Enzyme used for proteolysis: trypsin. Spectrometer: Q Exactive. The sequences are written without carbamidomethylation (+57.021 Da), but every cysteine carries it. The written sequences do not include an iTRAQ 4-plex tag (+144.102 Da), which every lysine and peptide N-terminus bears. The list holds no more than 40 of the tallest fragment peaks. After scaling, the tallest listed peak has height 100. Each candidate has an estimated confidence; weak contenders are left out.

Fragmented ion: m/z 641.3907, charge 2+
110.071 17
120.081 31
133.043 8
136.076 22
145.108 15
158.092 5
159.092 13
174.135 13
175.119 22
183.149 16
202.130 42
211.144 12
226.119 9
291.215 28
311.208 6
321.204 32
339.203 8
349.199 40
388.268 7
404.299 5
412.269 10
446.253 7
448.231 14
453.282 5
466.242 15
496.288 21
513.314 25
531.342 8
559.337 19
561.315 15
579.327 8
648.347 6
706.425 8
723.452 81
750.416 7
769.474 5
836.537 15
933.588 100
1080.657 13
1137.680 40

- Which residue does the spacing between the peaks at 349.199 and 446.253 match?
  Difference 97.054, in line with proline (P) (residue mass 97.053).

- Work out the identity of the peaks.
  175.119: y1+; 513.314: y5+; 723.452: y7+; 836.537: y8+; 933.588: y9+; 1080.657: y10+; 202.130: b1+; 349.199: b2+; 446.253: b3+; 559.337: b4+; 769.474: b6+; 158.092: y1-NH3+; 496.288: y5-NH3+; 706.425: y7-NH3+; 174.135: a1+; 321.204: a2+; 531.342: a4+; 183.149: int. PL-CO; 211.144: int. PL; 226.119: int. PAG; 339.203: int. LPAG; 120.081: F immonium; 145.108: cleaved tag

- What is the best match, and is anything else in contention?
  * GFPLPLPAGIR - near certain, 99%

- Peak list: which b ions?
  b1, b2, b3, b4 and b6.

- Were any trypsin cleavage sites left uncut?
  No, none.

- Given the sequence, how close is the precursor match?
  The computed m/z is 641.3936; the error is therefore -4.5 ppm.

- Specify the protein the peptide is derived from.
  Bactericidal permeability-increasing protein (Bpi, Q67E05), residues 451 to 461.